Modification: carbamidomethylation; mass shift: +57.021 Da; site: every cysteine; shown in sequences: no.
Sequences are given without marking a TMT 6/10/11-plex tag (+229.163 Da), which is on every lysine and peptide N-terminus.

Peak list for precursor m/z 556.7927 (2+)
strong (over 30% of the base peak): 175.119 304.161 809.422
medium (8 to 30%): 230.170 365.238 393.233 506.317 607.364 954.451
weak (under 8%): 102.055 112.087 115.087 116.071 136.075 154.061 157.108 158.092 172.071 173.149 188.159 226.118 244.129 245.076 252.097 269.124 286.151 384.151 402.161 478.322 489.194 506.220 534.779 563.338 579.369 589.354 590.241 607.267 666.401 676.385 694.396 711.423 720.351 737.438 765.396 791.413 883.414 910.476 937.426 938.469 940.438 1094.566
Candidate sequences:
1. YLTSDER | 99%
Calculated monoisotopic mass: 1111.5712 Da
Mass error: -0.4 ppm
Share of listed intensity explained: 85%
Measured neutral mass: 1111.571 Da
Marked peaks: y2 at 304.161, b5 at 809.422, y1 at 175.119, tag ion at 230.170, b1 at 393.233, b2 at 506.317, b3 at 607.364, a1 at 365.238, y1-17 at 158.092, y6 at 720.351, b4 at 694.396, y2-18 at 286.151, immonium R-17 at 112.087, b5-18 at 791.413, b6 at 938.469, immonium E at 102.055, a2 at 478.322, y5 at 607.267, b4-18 at 676.385, b3-18 at 589.354, a6 at 910.476, a4 at 666.401, DE internal at 245.076, y3-17 at 402.161, a3 at 579.369, y4 at 506.220, y5-17 at 590.241, y1-18 at 157.108, immonium Y at 136.075, y4-17 at 489.194

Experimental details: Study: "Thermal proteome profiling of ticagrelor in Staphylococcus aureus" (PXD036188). The sample is from Staphylococcus aureus. Two-dimensional thermal proteome profiling (temperature and ticagrelor concentration) was used to find proteins whose stability or abundance changes when Staphylococcus aureus lysate or live cells are exposed to the antiplatelet drug ticagrelor. This was part of a study of drug combinations in Gram-positive bacteria, where ticagrelor synergised with cationic antibiotics. Recorded for this sample: tmt mix: ticagrelor doses and temperatures (2D thermal proteome profiling). Peptides were generated by digestion with trypsin. Run on Q Exactive.